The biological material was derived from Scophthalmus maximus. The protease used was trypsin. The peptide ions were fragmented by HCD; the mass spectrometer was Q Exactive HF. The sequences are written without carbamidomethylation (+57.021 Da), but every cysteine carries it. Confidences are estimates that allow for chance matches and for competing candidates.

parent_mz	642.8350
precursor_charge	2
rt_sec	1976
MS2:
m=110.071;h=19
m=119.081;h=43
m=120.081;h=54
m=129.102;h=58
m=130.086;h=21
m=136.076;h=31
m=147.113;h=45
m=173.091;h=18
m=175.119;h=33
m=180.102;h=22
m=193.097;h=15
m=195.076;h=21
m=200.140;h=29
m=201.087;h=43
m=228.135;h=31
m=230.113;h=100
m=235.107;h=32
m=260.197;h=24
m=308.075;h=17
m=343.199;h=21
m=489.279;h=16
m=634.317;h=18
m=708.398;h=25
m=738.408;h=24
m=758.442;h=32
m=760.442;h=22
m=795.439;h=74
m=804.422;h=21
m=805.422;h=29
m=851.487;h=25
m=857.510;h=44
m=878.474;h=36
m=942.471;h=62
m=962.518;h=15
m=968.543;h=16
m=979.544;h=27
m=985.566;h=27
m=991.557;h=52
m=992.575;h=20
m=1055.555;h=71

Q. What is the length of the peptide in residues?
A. Residues: 11.

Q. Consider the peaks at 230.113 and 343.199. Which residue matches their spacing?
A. The separation is 113.086, consistent with leucine or isoleucine (L/I) at residue mass 113.084.

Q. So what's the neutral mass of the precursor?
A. 1283.655 Da, where the mass equals 2 times (m/z − 1.00728).

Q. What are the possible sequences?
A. TQLM[Oxidation]SSSFVLR
Chance of being right: 99%

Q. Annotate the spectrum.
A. 120.081 -> immonium F, 175.119 -> y1, 230.113 -> b2, 343.199 -> b3, 634.317 -> p-NH3 2+, 708.398 -> y6, 795.439 -> y7, 878.474 -> y8-CH4SO, 942.471 -> y8, 991.557 -> y9-CH4SO, 1055.555 -> y9

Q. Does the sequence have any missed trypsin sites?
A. There are none.